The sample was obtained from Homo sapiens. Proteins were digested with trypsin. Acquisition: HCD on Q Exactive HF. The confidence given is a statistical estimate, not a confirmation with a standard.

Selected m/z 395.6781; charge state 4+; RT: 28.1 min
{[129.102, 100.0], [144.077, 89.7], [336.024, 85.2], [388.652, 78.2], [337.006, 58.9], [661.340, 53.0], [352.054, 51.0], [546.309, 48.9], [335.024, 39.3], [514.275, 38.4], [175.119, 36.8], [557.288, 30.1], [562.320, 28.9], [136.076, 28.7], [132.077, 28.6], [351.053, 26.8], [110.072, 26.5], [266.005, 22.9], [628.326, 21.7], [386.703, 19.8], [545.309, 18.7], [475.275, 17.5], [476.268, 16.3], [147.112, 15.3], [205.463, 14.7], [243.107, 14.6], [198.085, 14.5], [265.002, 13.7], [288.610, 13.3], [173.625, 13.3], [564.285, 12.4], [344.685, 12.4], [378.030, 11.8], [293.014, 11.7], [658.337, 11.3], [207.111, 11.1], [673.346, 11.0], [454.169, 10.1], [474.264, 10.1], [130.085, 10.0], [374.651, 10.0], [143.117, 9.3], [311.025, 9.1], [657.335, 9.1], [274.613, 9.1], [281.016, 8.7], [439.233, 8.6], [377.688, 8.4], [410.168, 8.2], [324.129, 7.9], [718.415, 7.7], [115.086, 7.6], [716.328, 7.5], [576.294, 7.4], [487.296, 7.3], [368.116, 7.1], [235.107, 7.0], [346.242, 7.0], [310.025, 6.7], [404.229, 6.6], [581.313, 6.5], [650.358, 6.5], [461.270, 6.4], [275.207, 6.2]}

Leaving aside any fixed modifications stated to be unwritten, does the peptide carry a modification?
No, none.

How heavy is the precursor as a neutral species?
In daltons, 1578.683, from (m/z − 1.00728) × 4.

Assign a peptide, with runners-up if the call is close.
HDDAHAEMPDDAKK
Conf.: 99%

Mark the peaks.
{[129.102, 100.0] y1-H2O, [144.077, 89.7] none, [336.024, 85.2] none, [388.652, 78.2] b7++, [337.006, 58.9] none, [661.340, 53.0] none, [352.054, 51.0] none, [546.309, 48.9] none, [335.024, 39.3] none, [514.275, 38.4] none, [175.119, 36.8] none, [557.288, 30.1] none, [562.320, 28.9] none, [136.076, 28.7] none, [132.077, 28.6] none, [351.053, 26.8] none, [110.072, 26.5] H immonium, [266.005, 22.9] none, [628.326, 21.7] none, [386.703, 19.8] none, [545.309, 18.7] none, [475.275, 17.5] none, [476.268, 16.3] none, [147.112, 15.3] y1, [205.463, 14.7] none, [243.107, 14.6] none, [198.085, 14.5] none, [265.002, 13.7] none, [288.610, 13.3] b5++, [173.625, 13.3] y3++, [564.285, 12.4] none, [344.685, 12.4] none, [378.030, 11.8] none, [293.014, 11.7] none, [658.337, 11.3] none, [207.111, 11.1] none, [673.346, 11.0] y6, [454.169, 10.1] b8++, [474.264, 10.1] none, [130.085, 10.0] y1-NH3, [374.651, 10.0] none, [143.117, 9.3] none, [311.025, 9.1] none, [657.335, 9.1] none, [274.613, 9.1] none, [281.016, 8.7] none, [439.233, 8.6] none, [377.688, 8.4] none, [410.168, 8.2] none, [324.129, 7.9] b6++, [718.415, 7.7] none, [115.086, 7.6] none, [716.328, 7.5] none, [576.294, 7.4] y5, [487.296, 7.3] none, [368.116, 7.1] b3, [235.107, 7.0] none, [346.242, 7.0] y3, [310.025, 6.7] none, [404.229, 6.6] none, [581.313, 6.5] none, [650.358, 6.5] none, [461.270, 6.4] y4, [275.207, 6.2] y2}